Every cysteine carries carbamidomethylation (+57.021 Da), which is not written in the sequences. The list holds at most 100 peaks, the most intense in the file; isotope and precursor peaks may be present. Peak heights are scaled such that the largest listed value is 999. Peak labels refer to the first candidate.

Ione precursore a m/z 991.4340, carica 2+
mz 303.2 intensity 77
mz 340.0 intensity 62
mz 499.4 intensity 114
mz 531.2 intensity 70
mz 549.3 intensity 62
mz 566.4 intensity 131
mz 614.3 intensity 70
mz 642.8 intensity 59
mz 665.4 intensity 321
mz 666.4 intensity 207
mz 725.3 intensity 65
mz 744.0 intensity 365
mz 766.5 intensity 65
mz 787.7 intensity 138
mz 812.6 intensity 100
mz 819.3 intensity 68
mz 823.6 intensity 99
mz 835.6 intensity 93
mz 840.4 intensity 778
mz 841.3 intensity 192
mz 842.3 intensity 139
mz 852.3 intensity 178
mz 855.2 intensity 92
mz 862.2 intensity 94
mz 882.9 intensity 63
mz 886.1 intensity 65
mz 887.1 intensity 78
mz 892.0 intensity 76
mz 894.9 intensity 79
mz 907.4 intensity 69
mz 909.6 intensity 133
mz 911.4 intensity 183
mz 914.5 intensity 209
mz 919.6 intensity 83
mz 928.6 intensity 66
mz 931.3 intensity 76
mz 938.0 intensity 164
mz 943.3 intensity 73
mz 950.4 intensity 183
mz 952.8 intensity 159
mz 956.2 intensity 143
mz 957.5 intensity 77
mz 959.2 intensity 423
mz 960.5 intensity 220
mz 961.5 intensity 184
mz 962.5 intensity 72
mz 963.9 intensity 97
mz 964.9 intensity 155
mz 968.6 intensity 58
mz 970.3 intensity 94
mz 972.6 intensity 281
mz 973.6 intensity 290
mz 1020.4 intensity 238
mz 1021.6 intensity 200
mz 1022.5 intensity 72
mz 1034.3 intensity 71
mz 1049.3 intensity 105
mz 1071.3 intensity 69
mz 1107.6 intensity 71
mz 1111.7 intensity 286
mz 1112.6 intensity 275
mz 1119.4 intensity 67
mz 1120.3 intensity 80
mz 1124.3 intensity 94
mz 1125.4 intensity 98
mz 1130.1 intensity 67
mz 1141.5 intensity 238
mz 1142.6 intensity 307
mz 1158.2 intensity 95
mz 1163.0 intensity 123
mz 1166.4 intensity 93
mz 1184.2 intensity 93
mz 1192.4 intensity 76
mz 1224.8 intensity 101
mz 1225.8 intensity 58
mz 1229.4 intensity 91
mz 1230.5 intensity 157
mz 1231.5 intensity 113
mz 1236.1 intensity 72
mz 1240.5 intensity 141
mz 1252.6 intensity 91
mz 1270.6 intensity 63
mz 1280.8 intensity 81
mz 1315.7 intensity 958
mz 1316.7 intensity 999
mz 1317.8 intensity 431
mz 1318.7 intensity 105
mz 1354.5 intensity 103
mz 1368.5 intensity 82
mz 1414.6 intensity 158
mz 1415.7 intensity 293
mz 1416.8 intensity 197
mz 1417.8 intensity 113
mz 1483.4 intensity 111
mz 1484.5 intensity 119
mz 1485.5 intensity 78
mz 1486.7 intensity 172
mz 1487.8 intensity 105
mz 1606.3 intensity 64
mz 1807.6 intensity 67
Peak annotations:
m/z 840.4: y(7)
m/z 1142.6: b(10)
m/z 1141.5: y(10)
m/z 841.3: b(7)
m/z 911.4: y(8)
m/z 852.3: y(15)++
m/z 956.2: b(8)
m/z 1240.5: y(11)
m/z 1484.5: b(13) isotope
m/z 499.4: y(4)
m/z 1483.4: b(13)
m/z 1354.5: y(12)
m/z 1125.4: b(10)-NH3
m/z 1124.3: b(10)-H2O
m/z 1368.5: b(12)
m/z 303.2: y(2)
m/z 614.3: y(5)
m/z 1071.3: b(9)
m/z 1807.6: b(16)
Peptide: FMGYENVDDAPEDPVQR, probability 99%
Theoretical neutral mass: 1980.8524 Da
Bond coverage: 11 of 16
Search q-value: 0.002
Source protein: Lactoylglutathione lyase (KP509_01G022700, A0A8T2VIW8)
Position in protein: 122-138
Species: Ceratopteris richardii
Peptide ends: one end was not made by the enzyme
Stretches of unproven order: F1-M2, G3-E5, P11-E12, P14-V15

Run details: Sample from Ceratopteris richardii. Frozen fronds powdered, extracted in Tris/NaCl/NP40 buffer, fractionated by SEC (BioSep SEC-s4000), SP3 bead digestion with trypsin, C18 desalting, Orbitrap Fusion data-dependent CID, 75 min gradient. enzyme=trypsin. Source instrument: Orbitrap Fusion. Fragments were measured at unit resolution, so match them within 0.5 m/z.